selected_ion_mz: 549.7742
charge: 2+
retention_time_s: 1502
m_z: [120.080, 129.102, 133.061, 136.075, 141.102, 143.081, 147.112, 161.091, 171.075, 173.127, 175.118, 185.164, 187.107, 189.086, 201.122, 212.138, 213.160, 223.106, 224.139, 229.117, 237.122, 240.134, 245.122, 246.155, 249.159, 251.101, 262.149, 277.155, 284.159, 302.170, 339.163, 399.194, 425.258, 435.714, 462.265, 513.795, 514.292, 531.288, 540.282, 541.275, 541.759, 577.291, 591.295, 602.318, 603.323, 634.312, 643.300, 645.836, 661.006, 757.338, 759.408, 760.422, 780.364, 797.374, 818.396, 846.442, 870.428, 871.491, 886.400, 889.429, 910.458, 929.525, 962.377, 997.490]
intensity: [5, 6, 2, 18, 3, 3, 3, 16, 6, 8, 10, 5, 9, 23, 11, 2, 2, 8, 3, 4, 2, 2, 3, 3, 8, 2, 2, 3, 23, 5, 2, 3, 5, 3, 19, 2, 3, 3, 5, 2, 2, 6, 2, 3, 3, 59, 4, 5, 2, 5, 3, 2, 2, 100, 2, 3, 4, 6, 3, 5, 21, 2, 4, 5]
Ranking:
* TSIYGDSLSR: 99%
Chemical formula: C46H75N13O18
Precursor mass error: -1.3 ppm
Intensity explained: 70%
Backbone bonds with an ion: 8 of 9
Source protein: Aggrecan core protein (CELE_T23E7.2, H2KZS2)
Location: 772-781
Observed mass: 1097.534 Da
Residues whose order the peaks leave open: S7-L8
Peak labels:
175.118 → y(1) +R
262.149 → y(2) +S
462.265 → y(4) +SL
577.291 → y(5) +D
634.312 → y(6) +G
797.374 → y(7) +Y
399.194 → y(7)++
910.458 → y(8) +I
997.490 → y(9) +S
189.086 → b(2) +TS
302.170 → b(3) +I
245.122 → y(2)-NH3
171.075 → b(2)-H2O
284.159 → b(3)-H2O
161.091 → a(2)
173.127 → internal-SI-CO
201.122 → internal-SI
249.159 → internal-IY-CO
277.155 → internal-IY
136.075 → imm(Y)

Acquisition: The sample analysed here came from Caenorhabditis elegans. The peptides come from proteins digested with trypsin. Fragmentation by HCD; spectra measured on Orbitrap Exploris 480.